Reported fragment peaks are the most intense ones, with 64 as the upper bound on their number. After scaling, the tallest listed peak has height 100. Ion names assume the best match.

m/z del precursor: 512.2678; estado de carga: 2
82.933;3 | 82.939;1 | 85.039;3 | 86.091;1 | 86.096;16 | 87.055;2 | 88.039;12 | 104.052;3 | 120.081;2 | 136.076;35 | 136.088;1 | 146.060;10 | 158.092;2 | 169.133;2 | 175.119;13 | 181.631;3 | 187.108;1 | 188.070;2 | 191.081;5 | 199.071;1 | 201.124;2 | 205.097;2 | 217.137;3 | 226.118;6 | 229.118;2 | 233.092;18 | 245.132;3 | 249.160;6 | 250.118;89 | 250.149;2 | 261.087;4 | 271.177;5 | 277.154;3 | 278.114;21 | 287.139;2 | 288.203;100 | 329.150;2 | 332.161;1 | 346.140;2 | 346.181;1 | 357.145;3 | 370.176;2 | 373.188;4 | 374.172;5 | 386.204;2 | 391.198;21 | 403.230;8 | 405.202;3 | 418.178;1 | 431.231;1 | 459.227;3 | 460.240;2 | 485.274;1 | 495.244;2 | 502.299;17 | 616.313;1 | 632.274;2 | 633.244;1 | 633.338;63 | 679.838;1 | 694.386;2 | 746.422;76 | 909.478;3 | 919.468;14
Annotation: y1+ (175.12); y2+ (288.20); y3+ (403.23); y4+ (502.30); y5+ (633.34); y6+ (746.42); y7+ (909.48); b2+ (278.11); b3+ (391.20); y1-NH3+ (158.09); y2-NH3+ (271.18); y3-NH3+ (386.20); y4-NH3+ (485.27); y5-NH3+ (616.31); b2-NH3+ (261.09); b3-H2O+ (373.19); b3-NH3+ (374.17); a1+ (87.06); a2+ (250.12); internal DI-CO (201.12); internal LM-CO (217.14); internal DI (229.12); internal LM (245.13); internal YL-CO (249.16); internal YL (277.15); internal MVD (346.14); internal LMVD (459.23); L/I immonium (86.10); D immonium (88.04); M immonium (104.05); Y immonium (136.08)
Possible sequences: {"NYLMVDIR": 0.99}
Modifications: none
Elemental formula: C45H74N12O13S
Monoisotopic mass: 1022.5219 Da
Precursor error: -0.8 ppm
Explained intensity: 84%
Bonds covered: 7 of 7
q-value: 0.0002
Neutral mass: 1022.521 Da
Residues whose order the peaks leave open: none

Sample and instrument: The sample analysed here came from Arabidopsis thaliana. Digestion: trypsin. Fragmentation was carried out by HCD, with Orbitrap Fusion as the instrument.